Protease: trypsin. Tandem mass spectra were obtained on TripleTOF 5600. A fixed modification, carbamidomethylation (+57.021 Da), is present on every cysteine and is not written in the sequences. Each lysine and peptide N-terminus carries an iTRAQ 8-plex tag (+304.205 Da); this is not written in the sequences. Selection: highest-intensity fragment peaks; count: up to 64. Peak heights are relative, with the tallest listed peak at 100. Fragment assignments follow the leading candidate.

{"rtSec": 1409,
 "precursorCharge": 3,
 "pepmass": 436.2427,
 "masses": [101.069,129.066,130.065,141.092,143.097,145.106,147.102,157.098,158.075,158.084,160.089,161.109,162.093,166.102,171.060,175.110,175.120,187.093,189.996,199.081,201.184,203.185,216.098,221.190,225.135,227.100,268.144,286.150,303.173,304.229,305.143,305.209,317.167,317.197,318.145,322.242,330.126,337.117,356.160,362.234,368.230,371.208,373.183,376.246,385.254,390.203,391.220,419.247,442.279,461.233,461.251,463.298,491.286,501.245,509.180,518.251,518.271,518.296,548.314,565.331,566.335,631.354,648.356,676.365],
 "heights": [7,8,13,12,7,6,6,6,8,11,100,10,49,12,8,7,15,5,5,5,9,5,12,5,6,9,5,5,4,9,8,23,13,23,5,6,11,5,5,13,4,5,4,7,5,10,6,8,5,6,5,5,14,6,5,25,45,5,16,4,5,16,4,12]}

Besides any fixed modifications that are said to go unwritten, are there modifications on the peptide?
Modifications to report: none.

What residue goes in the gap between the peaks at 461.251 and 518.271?
Gap: 57.020 | Match: glycine (G) | Residue mass: 57.021

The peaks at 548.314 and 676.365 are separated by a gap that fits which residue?
Between the peaks lies a gap of 128.051, matching glutamine (Q), for which the residue mass is 128.059.

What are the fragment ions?
y1+ = 175.120; y2+ = 303.173; y3+ = 390.203; y4+ = 461.251; y5+ = 518.271; y6+ = 631.354; b1+ = 491.286; b2+ = 548.314; b3+ = 676.365; y2-NH3+ = 286.150; y3-NH3+ = 373.183; y3-NH3++ = 187.093; y5-NH3+ = 501.245; y7-H2O++ = 371.208; a1+ = 463.298; internal GAS = 216.098

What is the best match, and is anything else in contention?
WGQLGASQR [confident]

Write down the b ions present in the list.
b1, b2 and b3.

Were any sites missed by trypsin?
It has none.

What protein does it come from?
Sentrin-specific protease 3 (Senp3, Q9EP97), residues 96 to 104.

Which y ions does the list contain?
y1, y2, y3, y4, y5 and y6.